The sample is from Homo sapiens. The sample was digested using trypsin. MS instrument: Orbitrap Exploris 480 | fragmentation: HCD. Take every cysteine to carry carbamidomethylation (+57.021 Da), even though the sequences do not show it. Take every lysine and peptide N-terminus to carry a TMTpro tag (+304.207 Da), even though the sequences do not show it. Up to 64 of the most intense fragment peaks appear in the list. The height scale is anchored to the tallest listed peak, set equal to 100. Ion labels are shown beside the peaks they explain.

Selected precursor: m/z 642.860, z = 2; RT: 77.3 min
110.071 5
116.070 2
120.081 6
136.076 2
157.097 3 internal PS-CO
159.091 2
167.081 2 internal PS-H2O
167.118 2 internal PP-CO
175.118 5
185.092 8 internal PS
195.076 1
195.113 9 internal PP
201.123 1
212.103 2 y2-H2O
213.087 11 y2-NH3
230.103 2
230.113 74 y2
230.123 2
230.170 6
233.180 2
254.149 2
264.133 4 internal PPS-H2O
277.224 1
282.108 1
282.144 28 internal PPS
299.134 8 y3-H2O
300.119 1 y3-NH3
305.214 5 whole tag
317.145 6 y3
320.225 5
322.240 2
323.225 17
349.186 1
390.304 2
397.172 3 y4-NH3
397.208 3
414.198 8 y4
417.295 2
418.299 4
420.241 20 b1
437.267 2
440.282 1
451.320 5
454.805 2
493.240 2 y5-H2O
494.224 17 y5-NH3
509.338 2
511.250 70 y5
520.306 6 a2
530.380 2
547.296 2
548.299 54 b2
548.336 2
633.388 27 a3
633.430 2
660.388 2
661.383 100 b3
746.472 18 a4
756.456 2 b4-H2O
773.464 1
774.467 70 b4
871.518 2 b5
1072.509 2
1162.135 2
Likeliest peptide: DQLLPPSPN (99%)
Monoisotopic mass: 1283.7046 Da
Backbone bonds with an ion: 7 of 8
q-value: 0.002
Protein match: Collagen alpha-1(VI) chain (COL6A1, P12109)
Location: 712-720
Taxon: Homo sapiens
Observed mass: 1283.705 Da
Peptide ends: one end was not made by the enzyme
Residues whose order the peaks leave open: P8-N9